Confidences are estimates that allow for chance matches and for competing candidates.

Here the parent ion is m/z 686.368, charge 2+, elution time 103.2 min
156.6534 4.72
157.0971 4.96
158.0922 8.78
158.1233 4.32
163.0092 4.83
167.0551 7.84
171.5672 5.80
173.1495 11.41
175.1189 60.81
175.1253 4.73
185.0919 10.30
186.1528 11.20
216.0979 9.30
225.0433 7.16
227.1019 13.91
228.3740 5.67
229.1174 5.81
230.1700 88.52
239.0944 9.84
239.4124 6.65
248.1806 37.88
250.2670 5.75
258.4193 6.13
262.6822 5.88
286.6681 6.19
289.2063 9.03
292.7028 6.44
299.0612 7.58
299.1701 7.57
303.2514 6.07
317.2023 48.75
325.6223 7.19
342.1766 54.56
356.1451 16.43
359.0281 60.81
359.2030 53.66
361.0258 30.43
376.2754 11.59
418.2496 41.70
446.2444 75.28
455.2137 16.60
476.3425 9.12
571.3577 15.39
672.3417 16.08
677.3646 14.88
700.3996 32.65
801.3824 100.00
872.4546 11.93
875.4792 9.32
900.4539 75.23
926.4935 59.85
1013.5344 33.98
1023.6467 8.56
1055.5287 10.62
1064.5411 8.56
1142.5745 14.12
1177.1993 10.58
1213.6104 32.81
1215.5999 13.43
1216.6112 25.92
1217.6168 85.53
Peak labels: y1 175.1189, y3 359.2030, y5 571.3577, y6 700.3996, y8 926.4935, y9 1055.5287, b1 317.2023, b2 446.2444, b4 672.3417, b5 801.3824, b6 900.4539, b7 1013.5344, y1-NH3 158.0922, y3-NH3 342.1766, a1 289.2063, a2 418.2496, a6 872.4546, p-H2O++ 677.3646, internal PS-CO 157.0971, internal PS 185.0919, internal EP 227.1019, internal EV 229.1174, internal EPE 356.1451, internal PEEV 455.2137, cleaved tag 230.1700
Candidates:
1) [+229.1629]-SEPEEVIPSR (confidence 99%)
Molecular formula: C56[13C]4H99N14[15N]O21
Matched intensity: 63%
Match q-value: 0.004
Protein match: Tyrosine--tRNA ligase, cytoplasmic (YARS1, P54577)
Protein positions: 358-367
Measured neutral mass: 1370.721 Da
Stretches of unproven order: P3-E4, P8-S9

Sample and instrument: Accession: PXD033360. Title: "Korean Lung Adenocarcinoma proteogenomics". Taxonomy: Homo sapiens. Conditions of this sample: material: lung tissue; clinical group: never-smoker lung adenocarcinoma without EGFR or ALK alteration; extract: tryptic peptides, high-pH reversed-phase fraction, global proteome; fraction: 4. Digestion protease: trypsin. The fragmentation method was HCD, and the measurements were made on Q Exactive.